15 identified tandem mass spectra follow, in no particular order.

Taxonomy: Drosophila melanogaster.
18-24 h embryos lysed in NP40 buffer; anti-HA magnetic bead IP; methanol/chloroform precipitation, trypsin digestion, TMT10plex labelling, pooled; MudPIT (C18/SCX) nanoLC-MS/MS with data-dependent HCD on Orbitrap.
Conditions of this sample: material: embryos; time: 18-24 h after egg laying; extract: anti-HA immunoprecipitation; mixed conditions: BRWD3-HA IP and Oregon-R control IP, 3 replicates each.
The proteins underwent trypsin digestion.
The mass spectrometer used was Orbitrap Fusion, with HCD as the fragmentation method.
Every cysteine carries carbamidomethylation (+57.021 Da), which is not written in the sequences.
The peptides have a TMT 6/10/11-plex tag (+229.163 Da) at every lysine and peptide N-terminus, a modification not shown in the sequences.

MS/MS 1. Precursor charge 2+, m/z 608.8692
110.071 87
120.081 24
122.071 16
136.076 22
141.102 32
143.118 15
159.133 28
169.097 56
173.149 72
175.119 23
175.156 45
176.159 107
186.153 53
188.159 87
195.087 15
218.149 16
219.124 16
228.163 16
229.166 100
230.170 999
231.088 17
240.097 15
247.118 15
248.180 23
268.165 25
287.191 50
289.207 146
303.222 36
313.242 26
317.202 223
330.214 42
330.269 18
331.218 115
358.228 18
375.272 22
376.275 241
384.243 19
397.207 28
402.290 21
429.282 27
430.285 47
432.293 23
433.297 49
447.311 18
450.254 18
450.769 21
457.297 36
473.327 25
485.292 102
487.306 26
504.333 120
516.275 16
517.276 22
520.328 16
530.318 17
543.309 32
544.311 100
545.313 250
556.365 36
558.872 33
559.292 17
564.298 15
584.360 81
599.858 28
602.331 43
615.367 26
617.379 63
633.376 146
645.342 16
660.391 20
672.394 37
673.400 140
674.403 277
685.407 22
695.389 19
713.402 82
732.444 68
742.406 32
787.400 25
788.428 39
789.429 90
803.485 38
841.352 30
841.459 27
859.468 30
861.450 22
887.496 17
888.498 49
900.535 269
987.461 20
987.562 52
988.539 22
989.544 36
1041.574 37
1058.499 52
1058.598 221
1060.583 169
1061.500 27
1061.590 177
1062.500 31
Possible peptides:
1) SPAVEQK 0.99
Chemical formula: C48[13C]8H95N11[15N]2O16 | Calculated monoisotopic mass: 1215.7229 Da | Precursor error: +0.8 ppm | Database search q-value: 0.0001 | Residues the ladder does not order: none
Ion assignments: 376.275 -> y1, 504.333 -> y2, 633.376 -> y3, 732.444 -> y4, 803.485 -> y5, 900.535 -> y6, 450.769 -> y6^2, 317.202 -> b1, 485.292 -> b3, 584.360 -> b4, 713.402 -> b5, 841.459 -> b6, 487.306 -> y2-17, 615.367 -> y3-18, 695.389 -> b5-18, 289.207 -> a1, 457.297 -> a3, 556.365 -> a4, 685.407 -> a5, 599.858 -> parent-18^2, 268.165 -> internal PAV, 397.207 -> internal PAVE, 230.170 -> whole tag

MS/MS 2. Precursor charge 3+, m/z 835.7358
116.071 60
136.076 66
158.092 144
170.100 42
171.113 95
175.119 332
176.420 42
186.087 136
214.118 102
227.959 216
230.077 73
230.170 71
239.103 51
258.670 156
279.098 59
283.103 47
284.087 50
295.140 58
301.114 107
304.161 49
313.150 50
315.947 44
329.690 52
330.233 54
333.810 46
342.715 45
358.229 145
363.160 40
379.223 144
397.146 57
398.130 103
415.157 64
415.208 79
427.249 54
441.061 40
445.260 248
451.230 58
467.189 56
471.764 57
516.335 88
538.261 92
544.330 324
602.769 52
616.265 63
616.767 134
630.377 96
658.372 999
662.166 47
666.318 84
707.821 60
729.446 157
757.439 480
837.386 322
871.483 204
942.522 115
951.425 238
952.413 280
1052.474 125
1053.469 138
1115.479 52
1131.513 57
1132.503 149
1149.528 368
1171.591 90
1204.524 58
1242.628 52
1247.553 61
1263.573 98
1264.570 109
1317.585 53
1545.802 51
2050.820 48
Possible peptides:
1) QSVNVNANDANPTNGNQSFER 0.99
Chemical formula: C99[13C]4H162N33[15N]O39 | Calculated monoisotopic mass: 2504.1843 Da | Precursor error: +0.5 ppm | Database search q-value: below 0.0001 | Residues the ladder does not order: N8-D9, G15-N16
Ion assignments: 175.119 -> y1, 304.161 -> y2, 451.230 -> y3, 538.261 -> y4, 666.318 -> y5, 837.386 -> y7, 951.425 -> y8, 1052.474 -> y9, 1149.528 -> y10, 1263.573 -> y11, 358.229 -> b1, 445.260 -> b2, 544.330 -> b3, 658.372 -> b4, 757.439 -> b5, 871.483 -> b6, 942.522 -> b7, 1171.591 -> b9, 1242.628 -> b10, 158.092 -> y1-17, 1131.513 -> y10-18, 1132.503 -> y10-17, 1317.585 -> y12-17, 427.249 -> b2-18, 330.233 -> a1, 516.335 -> a3, 630.377 -> a4, 729.446 -> a5, 186.087 -> internal NA, 214.118 -> internal VN, 230.077 -> internal ND, 295.140 -> internal NPT-18, 301.114 -> internal AND, 313.150 -> internal NPT, 415.157 -> internal NAND, 230.170 -> whole tag, 1053.469 -> y9+i, 1264.570 -> y11+i

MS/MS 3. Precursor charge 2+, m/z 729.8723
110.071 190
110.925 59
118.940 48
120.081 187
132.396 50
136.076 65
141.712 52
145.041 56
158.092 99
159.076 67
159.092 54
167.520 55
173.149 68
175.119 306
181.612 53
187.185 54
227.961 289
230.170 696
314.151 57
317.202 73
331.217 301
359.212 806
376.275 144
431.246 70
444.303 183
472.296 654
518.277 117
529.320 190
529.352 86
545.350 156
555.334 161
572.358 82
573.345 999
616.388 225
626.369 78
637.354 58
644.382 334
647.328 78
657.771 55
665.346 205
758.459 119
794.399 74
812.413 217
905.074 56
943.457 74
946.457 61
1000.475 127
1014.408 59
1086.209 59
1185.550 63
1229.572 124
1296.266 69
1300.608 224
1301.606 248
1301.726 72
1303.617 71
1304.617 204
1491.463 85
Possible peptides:
1) SNSFFMGANVR 0.99
Chemical formula: C61[13C]4H100N17[15N]O18S | Calculated monoisotopic mass: 1457.7288 Da | Precursor error: +0.8 ppm | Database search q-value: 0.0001 | Residues the ladder does not order: A8-N9
Ion assignments: 175.119 -> y1, 647.328 -> y6, 794.399 -> y7, 317.202 -> b1, 431.246 -> b2, 518.277 -> b3, 665.346 -> b4, 812.413 -> b5, 943.457 -> b6, 1000.475 -> b7, 1185.550 -> b9, 158.092 -> y1-17, 637.354 -> a4, 120.081 -> imm F, 230.170 -> whole tag

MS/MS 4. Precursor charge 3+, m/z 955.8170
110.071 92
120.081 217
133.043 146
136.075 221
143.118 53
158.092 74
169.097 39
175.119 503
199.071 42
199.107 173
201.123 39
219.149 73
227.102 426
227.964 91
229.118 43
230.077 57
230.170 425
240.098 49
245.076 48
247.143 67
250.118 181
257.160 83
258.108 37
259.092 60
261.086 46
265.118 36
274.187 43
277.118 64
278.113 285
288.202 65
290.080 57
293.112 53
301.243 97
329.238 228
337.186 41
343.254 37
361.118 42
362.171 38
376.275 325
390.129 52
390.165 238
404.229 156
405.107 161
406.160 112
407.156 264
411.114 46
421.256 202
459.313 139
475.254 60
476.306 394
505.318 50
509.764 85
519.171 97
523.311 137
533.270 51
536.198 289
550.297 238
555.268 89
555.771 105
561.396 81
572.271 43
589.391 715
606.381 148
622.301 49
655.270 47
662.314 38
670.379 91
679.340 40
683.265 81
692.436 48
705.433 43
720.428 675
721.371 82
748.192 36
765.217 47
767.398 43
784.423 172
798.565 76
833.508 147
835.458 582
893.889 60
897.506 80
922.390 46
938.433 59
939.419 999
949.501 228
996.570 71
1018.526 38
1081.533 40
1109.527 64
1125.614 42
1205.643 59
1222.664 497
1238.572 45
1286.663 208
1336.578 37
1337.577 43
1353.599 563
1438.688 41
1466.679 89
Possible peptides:
1) VFIMDNCEDLIPEYLNFM[Oxidation]K 0.99
Chemical formula: C124[13C]8H203N25[15N]2O37S3 | Calculated monoisotopic mass: 2864.4204 Da | Precursor error: +3.0 ppm | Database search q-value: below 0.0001 | Residues the ladder does not order: P12-Y14
Ion assignments: 376.275 -> y1, 523.311 -> y2, 670.379 -> y3, 784.423 -> y4, 897.506 -> y5, 1286.663 -> y8, 329.238 -> b1, 476.306 -> b2, 589.391 -> b3, 720.428 -> b4, 835.458 -> b5, 949.501 -> b6, 1109.527 -> b7, 1238.572 -> b8, 1353.599 -> b9, 1466.679 -> b10, 459.313 -> y2-64, 606.381 -> y3-64, 767.398 -> y4-17, 833.508 -> y5-64, 996.570 -> y6-64, 1125.614 -> y7-64, 1222.664 -> y8-64, 1336.578 -> b9-17, 301.243 -> a1, 561.396 -> a3, 692.436 -> a4, 1081.533 -> a7, 1438.688 -> a10, 361.118 -> internal MDN, 390.165 -> internal PEY, 405.107 -> internal CED, 120.081 -> imm F, 133.043 -> imm C(cam), 136.075 -> imm Y, 230.170 -> whole tag, 1337.577 -> b9-17+i

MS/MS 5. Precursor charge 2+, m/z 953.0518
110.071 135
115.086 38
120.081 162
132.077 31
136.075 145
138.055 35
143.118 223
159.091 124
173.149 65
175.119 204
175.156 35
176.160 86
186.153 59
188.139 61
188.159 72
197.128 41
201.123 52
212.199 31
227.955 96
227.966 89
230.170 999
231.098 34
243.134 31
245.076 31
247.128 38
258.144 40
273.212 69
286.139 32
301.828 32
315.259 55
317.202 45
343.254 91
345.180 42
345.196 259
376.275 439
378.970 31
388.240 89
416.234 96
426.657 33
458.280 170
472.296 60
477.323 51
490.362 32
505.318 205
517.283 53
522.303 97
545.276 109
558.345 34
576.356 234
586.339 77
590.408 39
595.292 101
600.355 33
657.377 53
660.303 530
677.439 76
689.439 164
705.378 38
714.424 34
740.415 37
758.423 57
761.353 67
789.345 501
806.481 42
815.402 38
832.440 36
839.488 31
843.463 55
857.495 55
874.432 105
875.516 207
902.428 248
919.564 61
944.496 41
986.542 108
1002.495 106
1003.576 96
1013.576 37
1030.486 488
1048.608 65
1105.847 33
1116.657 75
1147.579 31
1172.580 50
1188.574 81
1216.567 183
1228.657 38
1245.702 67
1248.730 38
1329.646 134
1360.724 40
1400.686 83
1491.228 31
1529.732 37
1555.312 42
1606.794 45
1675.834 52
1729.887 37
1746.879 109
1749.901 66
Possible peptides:
1) LDQATVEIESLTK 0.99
Chemical formula: C78[13C]8H147N17[15N]2O28 | Calculated monoisotopic mass: 1904.0872 Da | Precursor error: +1.0 ppm | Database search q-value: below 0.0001 | Residues the ladder does not order: none
Ion assignments: 376.275 -> y1, 477.323 -> y2, 590.408 -> y3, 677.439 -> y4, 806.481 -> y5, 919.564 -> y6, 1048.608 -> y7, 1248.730 -> y9, 343.254 -> b1, 458.280 -> b2, 586.339 -> b3, 657.377 -> b4, 758.423 -> b5, 857.495 -> b6, 986.542 -> b7, 1228.657 -> b9, 740.415 -> b5-18, 839.488 -> b6-18, 315.259 -> a1, 558.345 -> a3, 230.170 -> whole tag

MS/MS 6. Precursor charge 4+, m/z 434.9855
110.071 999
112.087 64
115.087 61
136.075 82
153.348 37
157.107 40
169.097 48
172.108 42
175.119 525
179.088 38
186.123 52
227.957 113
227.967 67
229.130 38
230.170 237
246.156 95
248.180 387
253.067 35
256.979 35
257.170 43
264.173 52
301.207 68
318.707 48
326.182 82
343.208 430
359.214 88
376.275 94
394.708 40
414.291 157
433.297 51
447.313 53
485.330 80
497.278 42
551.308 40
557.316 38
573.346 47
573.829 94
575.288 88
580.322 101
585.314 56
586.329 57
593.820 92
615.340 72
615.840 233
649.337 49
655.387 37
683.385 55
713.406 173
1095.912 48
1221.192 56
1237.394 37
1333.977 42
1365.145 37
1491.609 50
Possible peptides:
1) TEDGRPTLSAHPAR 0.90
Chemical formula: C70[13C]4H122N23[15N]O24 | Calculated monoisotopic mass: 1735.9168 Da | Precursor error: -2.3 ppm | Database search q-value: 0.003 | Residues the ladder does not order: T1-D3, G4-R5, P6-S9, A10-H11
Ion assignments: 175.119 -> y1, 246.156 -> y2, 343.208 -> y3, 172.108 -> y3^2, 551.308 -> y5, 575.288 -> b3, 394.708 -> b5^2, 593.820 -> b9^2, 157.107 -> y1-18, 229.130 -> y2-17, 326.182 -> y3-17, 169.097 -> internal PA, 110.071 -> imm H, 112.087 -> imm R-17, 230.170 -> whole tag

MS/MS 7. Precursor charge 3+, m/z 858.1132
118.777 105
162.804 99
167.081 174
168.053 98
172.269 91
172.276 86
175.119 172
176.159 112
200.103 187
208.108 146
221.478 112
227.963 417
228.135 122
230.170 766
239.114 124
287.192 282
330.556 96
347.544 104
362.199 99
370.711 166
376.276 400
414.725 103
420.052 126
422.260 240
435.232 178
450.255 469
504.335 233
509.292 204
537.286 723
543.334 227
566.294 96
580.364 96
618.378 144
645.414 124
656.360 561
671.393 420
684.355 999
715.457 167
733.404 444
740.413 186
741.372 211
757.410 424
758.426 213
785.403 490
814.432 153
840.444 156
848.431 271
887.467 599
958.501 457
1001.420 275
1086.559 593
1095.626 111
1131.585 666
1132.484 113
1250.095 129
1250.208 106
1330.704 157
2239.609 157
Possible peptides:
1) IAEQSEAQVQQPSVDDNQK 0.99
Chemical formula: C102[13C]8H180N28[15N]2O40 | Calculated monoisotopic mass: 2571.3182 Da | Precursor error: -0.2 ppm | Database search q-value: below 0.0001 | Residues the ladder does not order: I1-E3, V9-Q11, P12-V14
Ion assignments: 376.276 -> y1, 504.335 -> y2, 618.378 -> y3, 733.404 -> y4, 848.431 -> y5, 1131.585 -> y8, 566.294 -> y8^2, 543.334 -> b3, 671.393 -> b4, 758.426 -> b5, 887.467 -> b6, 958.501 -> b7, 1086.559 -> b8, 740.413 -> b5-18, 230.170 -> whole tag

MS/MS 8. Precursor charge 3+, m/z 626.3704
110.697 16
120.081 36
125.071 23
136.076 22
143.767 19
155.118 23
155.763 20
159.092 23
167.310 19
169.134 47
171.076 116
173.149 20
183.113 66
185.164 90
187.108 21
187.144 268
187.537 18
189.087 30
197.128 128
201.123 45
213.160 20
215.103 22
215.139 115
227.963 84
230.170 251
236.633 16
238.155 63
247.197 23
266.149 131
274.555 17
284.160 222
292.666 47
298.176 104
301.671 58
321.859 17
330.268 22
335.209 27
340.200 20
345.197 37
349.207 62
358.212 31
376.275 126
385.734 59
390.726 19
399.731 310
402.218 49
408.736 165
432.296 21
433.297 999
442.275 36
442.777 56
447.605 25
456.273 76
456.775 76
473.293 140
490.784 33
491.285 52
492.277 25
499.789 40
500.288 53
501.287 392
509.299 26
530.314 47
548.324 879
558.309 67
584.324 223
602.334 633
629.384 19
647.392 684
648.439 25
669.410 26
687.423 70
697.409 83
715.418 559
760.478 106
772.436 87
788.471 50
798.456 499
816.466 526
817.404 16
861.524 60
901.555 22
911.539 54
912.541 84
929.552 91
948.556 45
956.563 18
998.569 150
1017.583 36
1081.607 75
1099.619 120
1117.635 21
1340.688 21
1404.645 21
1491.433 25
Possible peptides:
1) DGVTLTLSTLVDGK 0.99
Chemical formula: C77[13C]8H147N17[15N]2O27 | Calculated monoisotopic mass: 1876.0923 Da | Precursor error: -1.6 ppm | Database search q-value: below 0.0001 | Residues the ladder does not order: none
Ion assignments: 376.275 -> y1, 433.297 -> y2, 548.324 -> y3, 647.392 -> y4, 760.478 -> y5, 861.524 -> y6, 948.556 -> y7, 345.197 -> b1, 402.218 -> b2, 501.287 -> b3, 602.334 -> b4, 715.418 -> b5, 816.466 -> b6, 929.552 -> b7, 1117.635 -> b9, 530.314 -> y3-18, 266.149 -> y3-17^2, 629.384 -> y4-18, 584.324 -> b4-18, 697.409 -> b5-18, 798.456 -> b6-18, 911.539 -> b7-18, 998.569 -> b8-18, 1099.619 -> b9-18, 473.293 -> a3, 687.423 -> a5, 788.471 -> a6, 901.555 -> a7, 171.076 -> internal ST-18, 183.113 -> internal VT-18, 185.164 -> internal LV-28, 187.108 -> internal VD-28, 187.144 -> internal TL-28, 189.087 -> internal ST, 197.128 -> internal TL-18, 201.123 -> internal VT, 213.160 -> internal LV, 215.103 -> internal VD, 215.139 -> internal TL, 230.170 -> whole tag

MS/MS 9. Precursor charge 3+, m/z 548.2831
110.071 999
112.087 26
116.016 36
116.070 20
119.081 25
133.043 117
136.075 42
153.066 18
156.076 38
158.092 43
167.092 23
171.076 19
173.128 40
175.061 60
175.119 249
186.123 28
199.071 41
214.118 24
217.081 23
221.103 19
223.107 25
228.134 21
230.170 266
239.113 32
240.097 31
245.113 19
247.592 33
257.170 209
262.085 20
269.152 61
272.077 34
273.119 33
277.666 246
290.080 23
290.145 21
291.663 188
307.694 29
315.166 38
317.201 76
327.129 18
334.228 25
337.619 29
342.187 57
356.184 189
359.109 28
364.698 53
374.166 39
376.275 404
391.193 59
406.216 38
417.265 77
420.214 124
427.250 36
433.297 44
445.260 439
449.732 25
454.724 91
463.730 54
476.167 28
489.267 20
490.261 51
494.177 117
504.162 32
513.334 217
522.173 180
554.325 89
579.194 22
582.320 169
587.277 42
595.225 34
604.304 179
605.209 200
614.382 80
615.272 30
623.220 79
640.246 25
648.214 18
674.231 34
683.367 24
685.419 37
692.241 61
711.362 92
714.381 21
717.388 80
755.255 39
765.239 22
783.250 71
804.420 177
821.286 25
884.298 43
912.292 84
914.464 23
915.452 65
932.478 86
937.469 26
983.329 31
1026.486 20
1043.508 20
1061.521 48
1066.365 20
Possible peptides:
1) SQHEQSINVTDR 0.99
Chemical formula: C64[13C]4H112N21[15N]O25 | Calculated monoisotopic mass: 1641.8274 Da | Precursor error: +0.1 ppm | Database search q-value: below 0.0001 | Residues the ladder does not order: none
Ion assignments: 175.119 -> y1, 290.145 -> y2, 391.193 -> y3, 490.261 -> y4, 604.304 -> y5, 717.388 -> y6, 804.420 -> y7, 932.478 -> y8, 1061.521 -> y9, 317.201 -> b1, 445.260 -> b2, 582.320 -> b3, 291.663 -> b3^2, 711.362 -> b4, 356.184 -> b4^2, 420.214 -> b5^2, 463.730 -> b6^2, 158.092 -> y1-17, 273.119 -> y2-17, 374.166 -> y3-17, 587.277 -> y5-17, 914.464 -> y8-18, 915.452 -> y8-17, 1043.508 -> y9-18, 427.250 -> b2-18, 454.724 -> b6-18^2, 417.265 -> a2, 554.325 -> a3, 683.367 -> a4, 186.123 -> internal NV-28, 199.071 -> internal TD-18, 214.118 -> internal NV, 217.081 -> internal TD, 228.134 -> internal IN, 315.166 -> internal SIN, 110.071 -> imm H, 112.087 -> imm R-17, 230.170 -> whole tag

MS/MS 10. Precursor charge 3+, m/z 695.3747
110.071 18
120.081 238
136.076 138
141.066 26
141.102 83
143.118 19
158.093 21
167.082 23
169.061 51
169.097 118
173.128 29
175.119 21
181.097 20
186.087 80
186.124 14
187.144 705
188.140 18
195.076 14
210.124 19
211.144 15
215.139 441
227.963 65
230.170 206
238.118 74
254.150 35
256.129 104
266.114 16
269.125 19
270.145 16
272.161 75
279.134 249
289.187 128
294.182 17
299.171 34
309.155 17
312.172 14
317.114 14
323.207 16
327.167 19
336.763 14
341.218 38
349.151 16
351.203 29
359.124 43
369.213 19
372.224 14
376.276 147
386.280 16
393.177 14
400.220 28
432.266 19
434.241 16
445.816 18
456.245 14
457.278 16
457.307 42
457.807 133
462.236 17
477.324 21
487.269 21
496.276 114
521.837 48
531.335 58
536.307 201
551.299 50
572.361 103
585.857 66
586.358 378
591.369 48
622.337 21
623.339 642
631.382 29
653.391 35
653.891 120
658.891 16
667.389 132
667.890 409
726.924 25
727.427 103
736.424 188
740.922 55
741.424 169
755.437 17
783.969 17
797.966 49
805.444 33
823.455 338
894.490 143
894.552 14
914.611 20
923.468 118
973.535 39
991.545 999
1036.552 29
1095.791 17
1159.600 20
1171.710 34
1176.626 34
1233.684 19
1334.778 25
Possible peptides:
1) TTVYNDLFFYNTK 0.90
Chemical formula: C93[13C]8H148N18[15N]2O27 | Calculated monoisotopic mass: 2083.1032 Da | Precursor error: -0.4 ppm | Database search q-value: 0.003 | Residues the ladder does not order: T1-T2, Y4-D6, F8-Y10
Ion assignments: 376.276 -> y1, 477.324 -> y2, 591.369 -> y3, 432.266 -> b2, 531.335 -> b3, 923.468 -> b6, 1036.552 -> b7, 736.424 -> y4-18, 120.081 -> imm F, 136.076 -> imm Y, 230.170 -> whole tag

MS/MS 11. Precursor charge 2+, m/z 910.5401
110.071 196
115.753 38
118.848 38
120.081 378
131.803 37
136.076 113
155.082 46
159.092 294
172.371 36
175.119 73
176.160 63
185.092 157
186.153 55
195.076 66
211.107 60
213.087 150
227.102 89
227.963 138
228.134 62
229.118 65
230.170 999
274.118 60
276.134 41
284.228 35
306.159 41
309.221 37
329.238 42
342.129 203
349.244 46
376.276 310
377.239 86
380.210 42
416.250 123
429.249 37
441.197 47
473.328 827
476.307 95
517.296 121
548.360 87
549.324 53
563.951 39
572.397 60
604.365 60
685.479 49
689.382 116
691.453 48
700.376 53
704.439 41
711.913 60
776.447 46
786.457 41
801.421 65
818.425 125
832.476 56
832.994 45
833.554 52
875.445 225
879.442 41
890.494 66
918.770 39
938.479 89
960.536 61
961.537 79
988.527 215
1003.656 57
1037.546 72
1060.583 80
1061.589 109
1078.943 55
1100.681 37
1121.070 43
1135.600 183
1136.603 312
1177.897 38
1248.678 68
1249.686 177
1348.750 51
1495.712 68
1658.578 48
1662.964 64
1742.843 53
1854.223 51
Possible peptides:
1) WTTAEGLFIVPK 0.99
Chemical formula: C82[13C]8H140N16[15N]2O21 | Calculated monoisotopic mass: 1819.0650 Da | Precursor error: +0.4 ppm | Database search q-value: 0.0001 | Residues the ladder does not order: T3-A4
Ion assignments: 376.276 -> y1, 473.328 -> y2, 572.397 -> y3, 685.479 -> y4, 416.250 -> b1, 517.296 -> b2, 689.382 -> b4, 818.425 -> b5, 875.445 -> b6, 988.527 -> b7, 1135.600 -> b8, 1248.678 -> b9, 960.536 -> a7, 120.081 -> imm F, 159.092 -> imm W, 230.170 -> whole tag

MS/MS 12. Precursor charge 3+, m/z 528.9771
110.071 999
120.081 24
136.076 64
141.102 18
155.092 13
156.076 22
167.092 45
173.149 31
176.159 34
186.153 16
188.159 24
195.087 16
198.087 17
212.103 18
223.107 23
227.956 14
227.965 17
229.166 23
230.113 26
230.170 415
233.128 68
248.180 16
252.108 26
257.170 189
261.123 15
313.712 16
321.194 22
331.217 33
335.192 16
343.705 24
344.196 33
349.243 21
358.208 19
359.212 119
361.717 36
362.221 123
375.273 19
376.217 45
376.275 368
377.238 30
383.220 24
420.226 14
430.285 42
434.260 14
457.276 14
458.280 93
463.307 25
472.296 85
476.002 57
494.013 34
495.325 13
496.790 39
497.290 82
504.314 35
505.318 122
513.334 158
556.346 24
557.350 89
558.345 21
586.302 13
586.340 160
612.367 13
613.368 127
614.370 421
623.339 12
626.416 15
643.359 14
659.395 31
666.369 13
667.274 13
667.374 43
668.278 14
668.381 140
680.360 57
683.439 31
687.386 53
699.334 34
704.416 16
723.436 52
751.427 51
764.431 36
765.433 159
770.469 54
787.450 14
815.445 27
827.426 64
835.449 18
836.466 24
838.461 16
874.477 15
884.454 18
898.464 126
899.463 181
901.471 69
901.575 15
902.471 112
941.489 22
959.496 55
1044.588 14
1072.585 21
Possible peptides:
1) ELNTQSGLHK 0.99
Chemical formula: C63[13C]8H119N17[15N]2O21 | Calculated monoisotopic mass: 1583.9037 Da | Precursor error: +3.6 ppm | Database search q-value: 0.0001 | Residues the ladder does not order: none
Ion assignments: 376.275 -> y1, 513.334 -> y2, 257.170 -> y2^2, 626.416 -> y3, 313.712 -> y3^2, 683.439 -> y4, 770.469 -> y5, 359.212 -> b1, 472.296 -> b2, 586.340 -> b3, 687.386 -> b4, 815.445 -> b5, 902.471 -> b6, 959.496 -> b7, 1072.585 -> b8, 495.325 -> y2-18, 941.489 -> b7-18, 331.217 -> a1, 558.345 -> a3, 659.395 -> a4, 787.450 -> a5, 874.477 -> a6, 1044.588 -> a8, 110.071 -> imm H, 230.170 -> whole tag

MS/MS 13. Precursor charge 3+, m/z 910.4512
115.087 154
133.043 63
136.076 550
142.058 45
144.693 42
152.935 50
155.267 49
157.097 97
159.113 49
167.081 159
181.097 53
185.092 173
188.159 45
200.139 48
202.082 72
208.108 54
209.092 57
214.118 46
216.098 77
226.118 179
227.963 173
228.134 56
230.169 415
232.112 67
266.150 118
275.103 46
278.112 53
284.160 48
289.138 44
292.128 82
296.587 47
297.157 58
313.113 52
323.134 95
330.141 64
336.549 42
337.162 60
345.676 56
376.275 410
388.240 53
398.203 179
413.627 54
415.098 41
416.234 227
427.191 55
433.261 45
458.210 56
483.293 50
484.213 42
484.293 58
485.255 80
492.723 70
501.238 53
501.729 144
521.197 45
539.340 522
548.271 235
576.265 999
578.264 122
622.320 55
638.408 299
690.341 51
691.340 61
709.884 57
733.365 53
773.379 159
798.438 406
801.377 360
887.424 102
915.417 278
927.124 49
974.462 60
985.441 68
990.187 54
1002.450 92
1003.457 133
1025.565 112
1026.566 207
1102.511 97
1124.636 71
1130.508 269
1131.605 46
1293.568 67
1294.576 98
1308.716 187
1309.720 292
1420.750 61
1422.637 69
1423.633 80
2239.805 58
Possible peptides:
1) GECPQNSQYQPSVNLCVYK 0.99
Chemical formula: C112[13C]8H187N29[15N]2O37S2 | Calculated monoisotopic mass: 2728.3355 Da | Precursor error: -1.4 ppm | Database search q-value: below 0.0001 | Residues the ladder does not order: G1-E2, P4-Q5, P11-S12, N14-L15
Ion assignments: 376.275 -> y1, 539.340 -> y2, 638.408 -> y3, 798.438 -> y4, 1025.565 -> y6, 1124.636 -> y7, 1308.716 -> y9, 416.234 -> b2, 576.265 -> b3, 801.377 -> b5, 915.417 -> b6, 1002.450 -> b7, 1130.508 -> b8, 1293.568 -> b9, 709.884 -> y10-18^2, 388.240 -> a2, 548.271 -> a3, 773.379 -> a5, 887.424 -> a6, 974.462 -> a7, 1102.511 -> a8, 157.097 -> internal PS-28, 167.081 -> internal PS-18, 185.092 -> internal PS, 200.139 -> internal NL-28, 202.082 -> internal NS, 214.118 -> internal VN, 216.098 -> internal SQ, 226.118 -> internal PQ, 228.134 -> internal NL, 266.150 -> internal PSV-18, 284.160 -> internal PSV, 292.128 -> internal QY, 330.141 -> internal QNS, 398.203 -> internal PSVN, 427.191 -> internal PQNS, 133.043 -> imm C(cam), 136.076 -> imm Y, 230.169 -> whole tag, 1294.576 -> b9+i, 1309.720 -> y9+i

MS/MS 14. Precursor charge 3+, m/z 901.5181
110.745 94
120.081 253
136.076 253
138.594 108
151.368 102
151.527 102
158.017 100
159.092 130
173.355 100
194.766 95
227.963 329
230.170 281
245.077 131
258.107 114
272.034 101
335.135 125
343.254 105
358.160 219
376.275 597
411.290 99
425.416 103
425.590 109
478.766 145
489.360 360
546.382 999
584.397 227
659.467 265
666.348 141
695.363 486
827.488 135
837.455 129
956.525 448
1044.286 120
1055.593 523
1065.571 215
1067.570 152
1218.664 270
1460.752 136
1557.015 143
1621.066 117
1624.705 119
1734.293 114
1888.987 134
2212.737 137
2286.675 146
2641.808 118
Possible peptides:
1) LLQQDEVYNGALEDILLGLK 0.99
Chemical formula: C117[13C]8H206N26[15N]2O37 | Calculated monoisotopic mass: 2701.5308 Da | Precursor error: +0.6 ppm | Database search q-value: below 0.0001 | Residues the ladder does not order: L2-Q3, Q4-D5, N9-A11, L12-L16
Ion assignments: 376.275 -> y1, 489.360 -> y2, 546.382 -> y3, 659.467 -> y4, 343.254 -> b1, 584.397 -> b3, 827.488 -> b5, 956.525 -> b6, 1055.593 -> b7, 1218.664 -> b8, 1460.752 -> b11, 245.077 -> internal DE, 335.135 -> internal YNG, 358.160 -> internal LED, 136.076 -> imm Y, 230.170 -> whole tag

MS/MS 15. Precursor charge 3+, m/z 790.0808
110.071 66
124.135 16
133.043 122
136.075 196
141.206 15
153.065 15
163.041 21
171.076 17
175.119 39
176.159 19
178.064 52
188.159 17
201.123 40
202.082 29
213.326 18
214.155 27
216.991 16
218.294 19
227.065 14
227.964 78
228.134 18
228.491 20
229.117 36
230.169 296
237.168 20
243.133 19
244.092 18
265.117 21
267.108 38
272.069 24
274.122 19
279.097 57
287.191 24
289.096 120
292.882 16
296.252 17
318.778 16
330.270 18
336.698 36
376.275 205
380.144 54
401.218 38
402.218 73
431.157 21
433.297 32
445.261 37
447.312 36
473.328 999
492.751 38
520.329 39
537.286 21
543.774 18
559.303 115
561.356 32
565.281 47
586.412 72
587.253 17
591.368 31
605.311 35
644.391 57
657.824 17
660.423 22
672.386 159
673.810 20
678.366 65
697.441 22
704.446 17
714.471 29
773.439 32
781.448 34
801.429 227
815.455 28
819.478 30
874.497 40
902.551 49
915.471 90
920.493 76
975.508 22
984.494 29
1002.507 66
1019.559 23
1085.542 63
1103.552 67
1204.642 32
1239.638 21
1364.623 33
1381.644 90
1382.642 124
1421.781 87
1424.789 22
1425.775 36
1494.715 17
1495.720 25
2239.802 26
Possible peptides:
1) TNNLENSTYDLCQIPK 0.99
Chemical formula: C96[13C]8H168N24[15N]2O34S | Calculated monoisotopic mass: 2367.2146 Da | Precursor error: +2.5 ppm | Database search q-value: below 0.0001 | Residues the ladder does not order: T1-N2, Y9-D10
Ion assignments: 376.275 -> y1, 473.328 -> y2, 237.168 -> y2^2, 586.412 -> y3, 714.471 -> y4, 874.497 -> y5, 445.261 -> b2, 559.303 -> b3, 672.386 -> b4, 801.429 -> b5, 915.471 -> b6, 1002.507 -> b7, 1103.552 -> b8, 1381.644 -> b10, 1494.715 -> b11, 697.441 -> y4-17, 984.494 -> b7-18, 1085.542 -> b8-18, 1364.623 -> b10-17, 644.391 -> a4, 773.439 -> a5, 201.123 -> internal DL-28, 202.082 -> internal NS, 228.134 -> internal NL, 229.117 -> internal DL, 243.133 -> internal LE, 244.092 -> internal EN, 265.117 -> internal TY, 274.122 -> internal LC, 279.097 -> internal YD, 289.096 -> internal CQ, 380.144 -> internal TYD, 133.043 -> imm C(cam), 136.075 -> imm Y, 230.169 -> whole tag, 1382.642 -> b10+i, 1495.720 -> b11+i